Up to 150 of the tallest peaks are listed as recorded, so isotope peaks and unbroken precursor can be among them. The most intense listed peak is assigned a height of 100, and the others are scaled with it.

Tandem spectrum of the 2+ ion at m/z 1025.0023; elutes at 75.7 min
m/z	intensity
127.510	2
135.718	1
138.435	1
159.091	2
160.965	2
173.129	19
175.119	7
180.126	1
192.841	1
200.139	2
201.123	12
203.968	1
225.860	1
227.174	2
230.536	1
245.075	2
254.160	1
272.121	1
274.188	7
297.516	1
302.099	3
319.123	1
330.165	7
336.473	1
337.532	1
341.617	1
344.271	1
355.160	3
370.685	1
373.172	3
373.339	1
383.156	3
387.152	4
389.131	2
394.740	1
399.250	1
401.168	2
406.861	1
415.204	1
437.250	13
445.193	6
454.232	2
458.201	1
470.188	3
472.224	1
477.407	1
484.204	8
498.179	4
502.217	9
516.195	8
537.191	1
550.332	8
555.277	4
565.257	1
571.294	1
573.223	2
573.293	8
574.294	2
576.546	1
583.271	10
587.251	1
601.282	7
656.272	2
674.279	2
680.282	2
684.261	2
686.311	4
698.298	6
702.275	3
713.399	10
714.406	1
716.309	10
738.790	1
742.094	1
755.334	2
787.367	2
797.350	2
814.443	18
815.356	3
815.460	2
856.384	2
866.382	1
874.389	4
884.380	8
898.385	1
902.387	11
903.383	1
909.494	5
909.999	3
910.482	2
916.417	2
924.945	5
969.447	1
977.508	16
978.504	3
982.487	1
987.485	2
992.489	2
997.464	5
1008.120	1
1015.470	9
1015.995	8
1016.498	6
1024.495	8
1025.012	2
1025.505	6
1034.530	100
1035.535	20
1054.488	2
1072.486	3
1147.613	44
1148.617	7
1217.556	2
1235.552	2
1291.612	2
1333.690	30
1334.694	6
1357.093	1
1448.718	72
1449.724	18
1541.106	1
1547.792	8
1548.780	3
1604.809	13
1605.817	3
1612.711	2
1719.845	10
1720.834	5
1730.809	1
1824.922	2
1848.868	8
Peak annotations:
y_1 175.119
y_2 274.188
y_3 437.250
y_4 550.332
y_5 713.399
y_6 814.443
y_7 977.508
y_8 1034.530
y_9 1147.613
y_10 1333.690
y_11 1448.718
y_12 1547.792
y_13 1604.809
y_14 1719.845
y_15 1848.868
y_15^2 924.945
b_2 201.123
b_3 330.165
b_4 445.193
b_5 502.217
b_6 601.282
b_7 716.309
b_8 902.387
b_9 1015.470
b_10 1072.486
b_11 1235.552
b_5-18 484.204
b_6-18 583.271
b_7-18 698.298
b_8-18 884.380
b_9-18 997.464
b_10-18 1054.488
b_11-18 1217.556
a_2 173.129
a_8 874.389
parent-18^2 1015.995
internal ED 245.075
internal EDG 302.099
internal DGVD 387.152
internal EDGV 401.168
internal GVDW 458.201
W immonium 159.091
y_5 M+1 714.406
b_8 M+1 903.383
y_7 M+1 978.504
parent-18^2 M+1 1016.498
y_8 M+1 1035.535
y_9 M+1 1148.617
y_10 M+1 1334.694
y_11 M+1 1449.724
y_13 M+1 1605.817
y_14 M+1 1720.834
Possible peptides: {"SIEDGVDWLGYTYLYVR": "99%"}
Share of listed intensity explained: 80%
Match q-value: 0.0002
Residues whose order the peaks leave open: S1-I2

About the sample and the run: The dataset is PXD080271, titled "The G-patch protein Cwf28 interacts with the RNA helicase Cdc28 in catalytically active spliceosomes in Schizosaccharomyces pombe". Sample source (organism): Schizosaccharomyces pombe. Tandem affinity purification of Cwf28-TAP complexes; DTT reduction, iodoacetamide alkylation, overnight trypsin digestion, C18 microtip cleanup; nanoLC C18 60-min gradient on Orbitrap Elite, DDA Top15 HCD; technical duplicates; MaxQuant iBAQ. The sample: strain: h- cwf28-TAP::KanMX4; genotype: Cwf28 C-terminally TAP-tagged; material: tandem affinity purification eluate from cells; treatment: bait: Cwf28-TAP; medium: YE + 5S, 32 °C; extract: tandem affinity purification, tryptic digest. Protease: trypsin. Mass spectrometer: LTQ Orbitrap Elite. Fragmentation method: HCD.